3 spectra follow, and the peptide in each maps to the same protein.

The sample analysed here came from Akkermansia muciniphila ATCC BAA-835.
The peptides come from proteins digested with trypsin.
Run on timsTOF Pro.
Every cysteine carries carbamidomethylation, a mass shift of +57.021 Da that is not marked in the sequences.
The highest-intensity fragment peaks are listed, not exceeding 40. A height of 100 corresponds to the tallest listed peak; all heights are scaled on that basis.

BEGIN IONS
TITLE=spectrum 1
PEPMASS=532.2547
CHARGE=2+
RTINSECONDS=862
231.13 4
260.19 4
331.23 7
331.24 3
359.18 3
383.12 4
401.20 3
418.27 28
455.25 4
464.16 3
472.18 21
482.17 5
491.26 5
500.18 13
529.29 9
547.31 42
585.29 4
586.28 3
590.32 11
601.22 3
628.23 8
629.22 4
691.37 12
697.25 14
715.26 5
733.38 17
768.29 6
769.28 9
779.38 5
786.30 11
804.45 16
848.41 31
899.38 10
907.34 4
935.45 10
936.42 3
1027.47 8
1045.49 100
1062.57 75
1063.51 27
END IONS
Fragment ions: 260.19 (y2); 331.23 (y3); 418.27 (y4); 547.31 (y5); 733.38 (y6); 848.41 (y7); 935.45 (y8); 529.29 (y5-H2O); 500.18 (b4-NH3); 628.23 (b5-H2O); 629.22 (b5-NH3); 715.26 (b6-H2O); 786.30 (b7-H2O); 899.38 (b8-H2O); 401.20 (int ESAL)
Candidate: QSDWESALK
Estimated confidence: 99%

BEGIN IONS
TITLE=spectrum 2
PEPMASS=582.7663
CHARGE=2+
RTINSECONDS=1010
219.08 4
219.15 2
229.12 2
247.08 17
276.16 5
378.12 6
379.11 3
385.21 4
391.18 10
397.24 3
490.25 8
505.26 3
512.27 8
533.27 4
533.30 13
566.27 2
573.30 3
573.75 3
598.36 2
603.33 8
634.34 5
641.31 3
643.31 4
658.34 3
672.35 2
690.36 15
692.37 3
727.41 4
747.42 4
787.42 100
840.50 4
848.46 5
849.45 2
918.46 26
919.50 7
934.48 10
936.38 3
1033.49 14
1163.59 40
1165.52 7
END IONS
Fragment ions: 276.16 (y2); 391.18 (y3); 490.25 (y4); 603.33 (y5); 690.36 (y6); 787.42 (y7); 918.46 (y8); 1033.49 (y9); 247.08 (b2); 378.12 (b3); 672.35 (y6-H2O); 385.21 (y7-H2O^2); 219.08 (a2); 573.75 (precursor-H2O^2); 397.24 (int PSLV); 512.27 (int PSLVD)
Candidate: MDMPSLVDEK
Estimated confidence: 99%

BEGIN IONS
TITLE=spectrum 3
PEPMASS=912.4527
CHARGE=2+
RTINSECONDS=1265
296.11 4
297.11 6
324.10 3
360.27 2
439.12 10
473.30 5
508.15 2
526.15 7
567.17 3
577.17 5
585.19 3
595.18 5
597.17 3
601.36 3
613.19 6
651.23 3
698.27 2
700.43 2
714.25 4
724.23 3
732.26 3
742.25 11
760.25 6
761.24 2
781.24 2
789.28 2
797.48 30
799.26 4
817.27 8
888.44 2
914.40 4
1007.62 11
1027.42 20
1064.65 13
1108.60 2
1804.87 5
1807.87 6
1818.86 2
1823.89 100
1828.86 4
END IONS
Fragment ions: 473.30 (y4); 601.36 (y5); 700.43 (y6); 797.48 (y7); 1007.62 (y9); 1064.65 (y10); 324.10 (b2); 439.12 (b3); 526.15 (b4); 613.19 (b5); 760.25 (b6); 817.27 (b7); 1027.42 (b9); 508.15 (b4-H2O); 595.18 (b5-H2O); 742.25 (b6-H2O); 799.26 (b7-H2O); 296.11 (a2); 585.19 (a5); 732.26 (a6); 789.28 (a7); 1823.89 (precursor)
Candidate: CYDSSFGPIPVQNIVK
Estimated confidence: 99%

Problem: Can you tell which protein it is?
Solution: Thioredoxin domain-containing protein (Amuc_1635, B2UM11).

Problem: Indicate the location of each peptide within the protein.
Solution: QSDWESALK (36-44), CYDSSFGPIPVQNIVK (203-218), MDMPSLVDEK (307-316).

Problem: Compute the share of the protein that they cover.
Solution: Coverage = 35/432 residues = 8%.